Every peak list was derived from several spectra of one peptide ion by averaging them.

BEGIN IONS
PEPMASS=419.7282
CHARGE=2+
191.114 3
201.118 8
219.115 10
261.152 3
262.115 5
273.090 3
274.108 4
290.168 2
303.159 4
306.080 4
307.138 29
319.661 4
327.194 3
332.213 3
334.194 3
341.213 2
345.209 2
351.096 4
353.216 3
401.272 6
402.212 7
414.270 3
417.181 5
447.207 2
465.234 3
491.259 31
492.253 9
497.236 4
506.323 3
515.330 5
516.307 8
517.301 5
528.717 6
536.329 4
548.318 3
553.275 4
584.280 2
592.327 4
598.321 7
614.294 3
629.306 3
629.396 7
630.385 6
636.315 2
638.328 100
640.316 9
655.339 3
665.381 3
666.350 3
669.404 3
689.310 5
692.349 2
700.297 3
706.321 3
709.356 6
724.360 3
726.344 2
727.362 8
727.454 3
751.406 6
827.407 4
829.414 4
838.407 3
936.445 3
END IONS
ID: SLFALC(+57.02)K (prob. 0.99)
Formula: C38H63N9O10S | Residues whose order the peaks leave open: A4-L5
Assignments:
307.138	y2 +C(+57.02)K
491.259	y4 +AL
638.328	y5 +F
319.661	y5^2
751.406	y6 +L
201.118	b2 +SL
692.349	b6
402.212	y3-H2O
261.152	LF internal

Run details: The sample is from Zea mays. Peptide fragmentation: CID.